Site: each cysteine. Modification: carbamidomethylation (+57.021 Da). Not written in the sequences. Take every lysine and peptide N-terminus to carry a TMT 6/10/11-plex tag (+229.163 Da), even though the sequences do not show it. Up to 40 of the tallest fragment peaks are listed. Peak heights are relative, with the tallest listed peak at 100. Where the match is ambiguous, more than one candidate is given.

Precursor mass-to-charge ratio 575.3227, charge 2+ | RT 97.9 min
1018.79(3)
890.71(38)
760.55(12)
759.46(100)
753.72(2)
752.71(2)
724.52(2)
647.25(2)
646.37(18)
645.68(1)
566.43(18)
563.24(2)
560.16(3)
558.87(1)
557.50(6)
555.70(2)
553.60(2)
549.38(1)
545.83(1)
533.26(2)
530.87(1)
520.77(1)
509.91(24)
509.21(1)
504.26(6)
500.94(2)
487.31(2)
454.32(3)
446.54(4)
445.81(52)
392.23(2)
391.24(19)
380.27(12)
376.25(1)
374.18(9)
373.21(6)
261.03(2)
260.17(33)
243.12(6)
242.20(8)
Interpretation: DSTLIMQL
Match confidence: 99%
Alternative assignments: none
Mods: only the fixed ones
Elemental formula: C47[13C]4H89N10[15N]O16S
Monoisotopic mass: 1148.6314 Da
Observed mass: 1148.631 Da
Matched peaks:
1018.79(3) "unknown"
890.71(38) "unknown"
760.55(12) "b5+i"
759.46(100) "b5"
753.72(2) "unknown"
752.71(2) "unknown"
724.52(2) "unknown"
647.25(2) "b4+i"
646.37(18) "b4"
645.68(1) "unknown"
566.43(18) "precursor-H2O^2"
563.24(2) "unknown"
560.16(3) "unknown"
558.87(1) "unknown"
557.50(6) "unknown"
555.70(2) "unknown"
553.60(2) "unknown"
549.38(1) "unknown"
545.83(1) "unknown"
533.26(2) "unknown"
530.87(1) "unknown"
520.77(1) "unknown"
509.91(24) "unknown"
509.21(1) "unknown"
504.26(6) "y4"
500.94(2) "unknown"
487.31(2) "unknown"
454.32(3) "unknown"
446.54(4) "unknown"
445.81(52) "unknown"
392.23(2) "y3+i"
391.24(19) "y3"
380.27(12) "unknown"
376.25(1) "unknown"
374.18(9) "y3-NH3"
373.21(6) "y3-H2O"
261.03(2) "unknown"
260.17(33) "y2"
243.12(6) "unknown"
242.20(8) "y2-H2O"

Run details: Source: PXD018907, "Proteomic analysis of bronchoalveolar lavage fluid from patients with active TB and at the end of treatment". The biological source of the sample is Homo sapiens. The sample: material: bronchoalveolar lavage fluid supernatant; mixed groups: active TB pretreatment and end of treatment in one TMT set; extract: albumin and IgG depleted, C18 StageTip fractionated peptides; fraction: fraction 3. Enzyme: trypsin. Spectra from Orbitrap Fusion Lumos, fragmentation method CID. Fragments were measured at unit resolution, so match them within 0.5 m/z.